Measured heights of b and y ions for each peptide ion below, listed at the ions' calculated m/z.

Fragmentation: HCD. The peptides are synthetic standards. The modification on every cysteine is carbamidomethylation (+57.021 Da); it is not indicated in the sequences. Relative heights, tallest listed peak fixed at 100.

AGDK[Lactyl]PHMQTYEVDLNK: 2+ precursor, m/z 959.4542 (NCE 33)
147.113	59	y1
244.093	30	b3
261.156	100	y2
374.240	39	y3
444.209	18	b4
489.267	38	y4
665.790	39	b11^2+
678.321	36	b6
689.327	22	y11^2+
737.853	47	y12^2+
772.838	22	b13^2+
809.361	34	b7
937.420	34	b8
1038.467	28	b9
1109.547	26	y9
1201.531	23	b10
1240.588	53	y10
1330.573	62	b11
1377.647	34	y11
1429.642	32	b12
1474.699	36	y12
1544.669	56	b13

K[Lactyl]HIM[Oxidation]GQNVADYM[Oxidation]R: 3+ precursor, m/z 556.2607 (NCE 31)
175.119	16	y1
243.112	3	y3^2+
299.655	5	b4^2+
300.626	1	y4^2+
322.154	5	y2
328.165	3	b5^2+
336.145	1	y5^2+
338.182	23	b2
385.679	2	y6^2+
392.195	23	b6^2+
449.216	25	b7^2+
451.266	17	b3
485.218	30	y3
498.750	14	b8^2+
598.302	32	b4
600.245	48	y4
655.323	8	b5
671.282	100	y5
770.350	8	y6
783.382	24	b6
884.393	11	y7
897.425	52	b7
996.493	3	b8
1067.530	1	b9
1069.473	1	y9
1182.557	1	b10

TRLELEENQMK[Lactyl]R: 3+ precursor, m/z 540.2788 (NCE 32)
175.119	71	y1
186.124	50	b3^2+
250.645	6	b4^2+
253.641	6	y3^2+
317.671	5	y4^2+
371.708	13	b6^2+
375.235	79	y2
500.283	100	b4
506.276	94	y3
560.277	4	y8^2+
613.367	93	b5
634.334	51	y4
681.340	6	y10^2+
742.409	91	b6
748.377	51	y5
871.452	34	b7
877.420	10	y6
985.495	7	b8
1006.462	5	y7
1113.553	5	b9
1119.546	1	y8

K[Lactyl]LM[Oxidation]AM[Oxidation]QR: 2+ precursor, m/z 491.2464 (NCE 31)
175.119	20	y1
261.129	4	y4^2+
303.178	17	y2
314.207	43	b2
334.646	5	y5^2+
340.161	1	b5^2+
391.188	8	y6^2+
450.213	20	y3
461.243	23	b3
521.250	55	y4
532.280	4	b4
668.285	100	y5
679.315	3	b5
781.370	41	y6
807.374	2	b6

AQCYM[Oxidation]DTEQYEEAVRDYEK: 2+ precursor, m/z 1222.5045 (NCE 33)
200.103	100	b2
554.246	52	y4
710.347	61	y5
1301.601	72	y10

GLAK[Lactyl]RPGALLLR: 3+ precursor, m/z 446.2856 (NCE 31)
171.113	15	b2
175.119	12	y1
201.147	1	y3^2+
242.150	2	b3
257.689	1	y4^2+
288.203	4	y2
293.208	1	y5^2+
299.687	1	b5^2+
348.214	1	b6^2+
370.245	3	y7^2+
376.724	1	b7^2+
401.287	8	y3
412.243	1	b8^2+
442.266	1	b4
448.295	9	y8^2+
468.785	2	b9^2+
514.371	3	y4
525.327	1	b10^2+
548.353	26	y9^2+
583.872	100	y10^2+
585.408	1	y5
598.367	2	b5
640.414	1	y11^2+
642.430	1	y6
695.420	1	b6
739.482	6	y7
752.441	1	b7
895.584	1	y8
936.562	1	b9

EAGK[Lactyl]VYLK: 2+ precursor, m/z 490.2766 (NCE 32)
147.113	100	y1
201.087	10	b2
260.197	58	y2
279.150	1	b5^2+
361.726	8	y5^2+
390.237	7	y6^2+
417.224	3	b7^2+
423.260	57	y3
425.755	3	y7^2+
522.329	83	y4
557.293	1	b5
722.445	10	y5
779.466	56	y6
850.503	6	y7